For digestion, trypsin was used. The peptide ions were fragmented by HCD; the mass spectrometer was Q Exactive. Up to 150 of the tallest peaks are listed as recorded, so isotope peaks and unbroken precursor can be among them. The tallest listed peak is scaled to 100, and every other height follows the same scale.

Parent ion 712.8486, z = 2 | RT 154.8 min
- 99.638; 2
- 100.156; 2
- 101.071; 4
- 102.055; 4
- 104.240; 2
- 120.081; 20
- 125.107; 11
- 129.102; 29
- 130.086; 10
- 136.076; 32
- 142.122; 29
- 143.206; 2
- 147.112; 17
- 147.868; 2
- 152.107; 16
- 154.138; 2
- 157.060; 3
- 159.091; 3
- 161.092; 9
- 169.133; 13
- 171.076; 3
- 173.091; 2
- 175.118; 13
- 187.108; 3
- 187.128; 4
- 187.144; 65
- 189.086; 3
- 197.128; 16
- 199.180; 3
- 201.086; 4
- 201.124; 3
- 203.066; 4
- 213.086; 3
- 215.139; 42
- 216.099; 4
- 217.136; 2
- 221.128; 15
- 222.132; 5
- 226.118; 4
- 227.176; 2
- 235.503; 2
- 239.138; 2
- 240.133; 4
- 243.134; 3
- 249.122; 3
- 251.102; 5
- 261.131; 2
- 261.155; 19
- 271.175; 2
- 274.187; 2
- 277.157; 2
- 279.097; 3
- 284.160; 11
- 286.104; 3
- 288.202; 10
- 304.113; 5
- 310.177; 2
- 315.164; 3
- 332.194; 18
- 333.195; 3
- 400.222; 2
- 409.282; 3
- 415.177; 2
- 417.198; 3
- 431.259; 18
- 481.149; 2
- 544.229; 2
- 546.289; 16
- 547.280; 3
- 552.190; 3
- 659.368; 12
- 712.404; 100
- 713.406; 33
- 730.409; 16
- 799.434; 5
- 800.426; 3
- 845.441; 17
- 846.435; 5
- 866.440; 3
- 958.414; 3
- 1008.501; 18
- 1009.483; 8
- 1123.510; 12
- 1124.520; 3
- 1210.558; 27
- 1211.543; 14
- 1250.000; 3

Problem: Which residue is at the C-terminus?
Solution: Lysine, K.

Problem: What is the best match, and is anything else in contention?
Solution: LTSDYDALDVANK (prob. 0.99)

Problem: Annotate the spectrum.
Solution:
187.144	a(2)
215.139	b(2)
136.076	imm. Y
129.102	y(1)-18
1210.558	y(11)
261.155	y(2)
1008.501	y(9)
431.259	y(4)
332.194	y(3)
845.441	y(8)
147.112	y(1)
197.128	b(2)-18
546.289	y(5)
730.409	y(7)
1123.510	y(10)
659.368	y(6)
284.160	b(3)-18
130.086	y(1)-17
161.092	internal TS-28
251.102	internal DY-28
304.113	internal TSD
203.066	internal SD
417.198	b(4)
189.086	internal TS
315.164	y(3)-17
279.097	internal DY
333.195	y(3) isotope
286.104	internal TSD-18
1124.520	y(10) isotope
171.076	internal TS-18

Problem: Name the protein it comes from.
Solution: Large ribosomal subunit protein uL23 N-terminal domain-containing protein (TRIADDRAFT_36440, B3S688, Trichoplax adhaerens), residues 136 to 148.

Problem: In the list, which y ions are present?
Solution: y1, y2, y3, y4, y5, y6, y7, y8, y9, y10 and y11.